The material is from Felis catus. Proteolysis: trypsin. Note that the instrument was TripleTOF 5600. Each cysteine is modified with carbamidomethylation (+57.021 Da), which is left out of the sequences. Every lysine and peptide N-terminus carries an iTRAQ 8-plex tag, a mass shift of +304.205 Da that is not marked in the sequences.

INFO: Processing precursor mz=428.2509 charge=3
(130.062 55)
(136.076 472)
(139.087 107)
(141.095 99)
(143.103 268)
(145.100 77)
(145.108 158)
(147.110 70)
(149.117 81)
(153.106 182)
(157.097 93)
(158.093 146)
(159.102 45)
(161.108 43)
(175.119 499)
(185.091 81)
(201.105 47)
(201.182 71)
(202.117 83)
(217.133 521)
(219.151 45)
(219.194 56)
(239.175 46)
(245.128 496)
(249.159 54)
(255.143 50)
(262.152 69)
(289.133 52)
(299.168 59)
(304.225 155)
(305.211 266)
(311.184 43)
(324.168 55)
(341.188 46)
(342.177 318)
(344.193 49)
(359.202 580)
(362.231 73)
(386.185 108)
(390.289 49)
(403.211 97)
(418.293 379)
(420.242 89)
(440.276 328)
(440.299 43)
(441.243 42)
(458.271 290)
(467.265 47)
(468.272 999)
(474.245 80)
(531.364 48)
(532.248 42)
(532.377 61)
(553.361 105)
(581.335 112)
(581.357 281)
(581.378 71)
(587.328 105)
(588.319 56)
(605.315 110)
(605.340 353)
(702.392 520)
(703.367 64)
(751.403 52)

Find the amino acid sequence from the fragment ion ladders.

From precursor m/z 428.2509 and charge 3+, the neutral mass comes to 1281.731 Da.

The y ions, taken from the C-terminus, build up from water plus a proton (19.018):
y1 175.119: +156.101 = R
y2 262.152: +87.033 = S
y3 359.202: +97.050 = P
y4 458.271: +99.069 = V
y5 605.340: +147.069 = F
y6 702.392: +97.052 = P
Last y ion to MH+: 580.35 = maybe L/I + Y, after taking off the terminal +304.21; order not shown

We read the b series from the N-terminus, starting from a proton (1.007):
b1 468.272: +467.265 = Y with the terminal +304.21
b2 581.357: +113.085 = L/I

The matching sequence is YLPFVPSR, which has a calculated mass of 1281.739 Da. Telling L from I takes more than these masses.

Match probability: 99%
Fragment ions: 468.272 -> b1 | 359.202 -> y3 | 702.392 -> y6 | 175.119 -> y1 | 245.128 -> y2-NH3 | 136.076 -> imm Y | 605.340 -> y5 | 440.276 -> a1 | 342.177 -> y3-NH3 | 458.271 -> y4 | 581.357 -> b2 | 305.211 -> tag ion | 158.093 -> y1-NH3 | 587.328 -> y5-H2O | 553.361 -> a2 | 157.097 -> int PS-CO | 185.091 -> int PS | 262.152 -> y2 | 588.319 -> y5-NH3 | 341.188 -> y3-H2O | 441.243 -> y4-NH3